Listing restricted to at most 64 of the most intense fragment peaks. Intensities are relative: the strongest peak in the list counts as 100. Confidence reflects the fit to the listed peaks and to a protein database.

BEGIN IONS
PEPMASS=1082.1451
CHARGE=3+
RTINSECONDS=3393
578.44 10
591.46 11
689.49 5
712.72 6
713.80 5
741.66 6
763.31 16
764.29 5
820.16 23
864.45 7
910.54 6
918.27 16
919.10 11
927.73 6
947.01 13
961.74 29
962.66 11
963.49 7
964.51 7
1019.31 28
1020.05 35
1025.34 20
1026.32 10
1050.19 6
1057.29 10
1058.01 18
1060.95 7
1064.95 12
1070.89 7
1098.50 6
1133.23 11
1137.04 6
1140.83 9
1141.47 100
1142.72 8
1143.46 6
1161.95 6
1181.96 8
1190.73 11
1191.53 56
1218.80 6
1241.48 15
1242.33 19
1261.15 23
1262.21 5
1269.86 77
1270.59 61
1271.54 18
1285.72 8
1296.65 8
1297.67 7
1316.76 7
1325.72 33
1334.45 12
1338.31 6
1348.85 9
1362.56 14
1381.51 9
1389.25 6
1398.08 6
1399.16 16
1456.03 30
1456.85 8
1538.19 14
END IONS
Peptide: AVYDEQGTVDEDSPVLTQ[Deamidated]DRDWEAYWR, favoured; alternatively AVYDEQ[Deamidated]GTVDEDSPVLTQDRDWEAYWR, outside chance
Too few site-determining ions to place the modification firmly.
Organism: Homo sapiens
Ion assignments (best match): 591.46 is y8^2+, 763.31 is b7, 764.29 is b7 iso1, 864.45 is b8, 918.27 is y14^2+, 1025.34 is y7, 1026.32 is y7 iso1, 1141.47 is y18^2+, 1191.53 is y19^2+, 1241.48 is y20^2+, 1261.15 is b22^2+ or y21-18^2+, 1269.86 is y21^2+, 1296.65 is y9, 1297.67 is y9 iso1, 1316.76 is b23-18^2+, 1325.72 is b23^2+, 1334.45 is y22^2+, 1456.03 is y24^2+

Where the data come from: The sample was taken from Homo sapiens. Digestion: trypsin. Mass spectrometer LTQ Orbitrap Velos, fragmentation CID. Fragment tolerance: 0.5 m/z.